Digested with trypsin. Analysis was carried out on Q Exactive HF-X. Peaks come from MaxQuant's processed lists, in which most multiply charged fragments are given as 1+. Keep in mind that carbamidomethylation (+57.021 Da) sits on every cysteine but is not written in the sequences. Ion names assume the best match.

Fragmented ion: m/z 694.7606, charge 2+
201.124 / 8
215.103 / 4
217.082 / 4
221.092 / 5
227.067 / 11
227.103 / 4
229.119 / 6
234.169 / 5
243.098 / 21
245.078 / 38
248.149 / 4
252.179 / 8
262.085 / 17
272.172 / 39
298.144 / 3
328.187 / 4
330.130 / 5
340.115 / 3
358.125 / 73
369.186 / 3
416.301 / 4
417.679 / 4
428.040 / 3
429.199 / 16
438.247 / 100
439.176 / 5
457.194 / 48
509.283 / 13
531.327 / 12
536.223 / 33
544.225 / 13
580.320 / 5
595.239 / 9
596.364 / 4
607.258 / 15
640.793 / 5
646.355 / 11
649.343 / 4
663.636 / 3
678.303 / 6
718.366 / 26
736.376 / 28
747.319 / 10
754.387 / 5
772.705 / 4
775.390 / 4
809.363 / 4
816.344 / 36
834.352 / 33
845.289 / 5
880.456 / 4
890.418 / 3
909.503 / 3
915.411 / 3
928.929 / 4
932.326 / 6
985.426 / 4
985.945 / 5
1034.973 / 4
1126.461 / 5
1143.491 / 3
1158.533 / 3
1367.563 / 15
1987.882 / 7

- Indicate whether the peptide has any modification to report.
  Yes, namely acetylation on the N-terminus, phosphorylation on S6 and phosphorylation on S10.

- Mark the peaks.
  y2 at 272.172, y4 at 536.223, y5 at 607.258, y6 at 678.303, y7 at 845.289, y8 at 932.326, b2 at 243.098, b3 at 358.125, b4 at 457.194, b5 at 544.225, y4-H3PO4 at 438.247, y5-H3PO4 at 509.283, y6-H3PO4 at 580.320, y7-H3PO4 at 747.319, y8-H3PO4 at 834.352, y8-H3PO4^2+ at 417.679, b3-H2O at 340.115, a2 at 215.103, a3 at 330.130, a4 at 429.199, internal-ED-CO at 217.082, internal-ED-H2O at 227.067, internal-ED at 245.078

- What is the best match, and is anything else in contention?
  [Acetyl]-AEDVSS[Phospho]AAPS[Phospho]PR
ID confidence: very high

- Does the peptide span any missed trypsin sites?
  No site was missed.

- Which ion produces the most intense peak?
  The peak at m/z 438.247 is the ion y4-H3PO4, which here means the last 4 residues (PSPR), charge 1+ after loss of phosphoric acid.

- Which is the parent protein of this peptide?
  Telomeric repeat-binding factor 1 (TERF1, P54274), residues 2 to 13.